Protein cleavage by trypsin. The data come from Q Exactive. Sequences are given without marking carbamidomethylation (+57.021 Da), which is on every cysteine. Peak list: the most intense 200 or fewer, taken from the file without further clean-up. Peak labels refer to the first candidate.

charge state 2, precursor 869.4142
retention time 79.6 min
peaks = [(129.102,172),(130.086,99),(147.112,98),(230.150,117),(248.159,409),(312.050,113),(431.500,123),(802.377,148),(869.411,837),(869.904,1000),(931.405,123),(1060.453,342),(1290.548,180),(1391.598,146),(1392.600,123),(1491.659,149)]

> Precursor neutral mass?
It comes to 1736.814 Da, via (m/z − 1.00728) × 2.

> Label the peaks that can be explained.
147.112 y1 +K; 248.159 y2 +T; 802.377 b6; 931.405 b7 +E; 1060.453 b8 +E; 1290.548 b10 +TE; 1391.598 b11 +T; 129.102 y1-H2O; 130.086 y1-NH3; 230.150 y2-H2O; 869.411 precursor++; 1392.600 b11 13C

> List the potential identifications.
[Gln->pyro-Glu]-QERYEIEETETVTK (secure, 99%)

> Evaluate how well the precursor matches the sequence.
Computed m/z 869.4125, giving +1.9 ppm error.

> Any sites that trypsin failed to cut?
Yes, 1; the enzyme did not cut after R3.